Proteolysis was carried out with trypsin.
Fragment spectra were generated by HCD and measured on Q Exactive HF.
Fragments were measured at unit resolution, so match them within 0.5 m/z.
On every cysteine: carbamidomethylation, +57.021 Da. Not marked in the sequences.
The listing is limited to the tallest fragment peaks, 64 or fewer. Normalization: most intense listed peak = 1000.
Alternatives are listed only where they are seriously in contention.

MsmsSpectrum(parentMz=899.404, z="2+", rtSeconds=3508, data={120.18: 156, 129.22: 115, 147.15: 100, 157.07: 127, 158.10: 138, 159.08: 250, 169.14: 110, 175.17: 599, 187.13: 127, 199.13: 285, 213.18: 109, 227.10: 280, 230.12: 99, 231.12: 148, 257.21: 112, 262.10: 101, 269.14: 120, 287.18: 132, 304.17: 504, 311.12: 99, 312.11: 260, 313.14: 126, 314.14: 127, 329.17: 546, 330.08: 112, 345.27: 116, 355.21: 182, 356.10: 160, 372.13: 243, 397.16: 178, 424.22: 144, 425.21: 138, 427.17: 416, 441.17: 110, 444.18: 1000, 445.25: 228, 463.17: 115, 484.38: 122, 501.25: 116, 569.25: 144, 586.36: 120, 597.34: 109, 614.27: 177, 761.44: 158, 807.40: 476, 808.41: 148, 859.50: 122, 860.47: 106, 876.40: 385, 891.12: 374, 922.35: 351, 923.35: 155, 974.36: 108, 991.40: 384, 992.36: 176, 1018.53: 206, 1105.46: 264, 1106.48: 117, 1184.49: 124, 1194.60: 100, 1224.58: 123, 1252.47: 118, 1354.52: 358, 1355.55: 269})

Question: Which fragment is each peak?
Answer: y1 (175.17), y2 (304.17), y6 (807.40), y7 (922.35), y9 (1184.49), y11 (1354.52), b3 (329.17), b4 (444.18), b5 (501.25), b6 (614.27), b7 (761.44), b8 (876.40), b9 (991.40), b10 (1105.46), b11 (1252.47), y1-H2O (157.07), y1-NH3 (158.10), y2-NH3 (287.18), b3-H2O (311.12), b3-NH3 (312.11), b4-NH3 (427.17), b6-NH3 (597.34), b9-NH3 (974.36), a1 (129.22), a6 (586.36), a11 (1224.58), imm(F) (120.18), b4 13C (445.25), y6 13C (808.41), y7 13C (923.35), b9 13C (992.36), b10 13C (1106.48), y11 13C (1355.55)

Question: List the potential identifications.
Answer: RGDDGIFDDNFIEER, 99%

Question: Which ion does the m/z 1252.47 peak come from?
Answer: The identity of the m/z 1252.47 peak is b11: the first 11 residues (RGDDGIFDDNF), charge 1+.

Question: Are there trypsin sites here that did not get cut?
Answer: The number of missed sites is 1: after R1.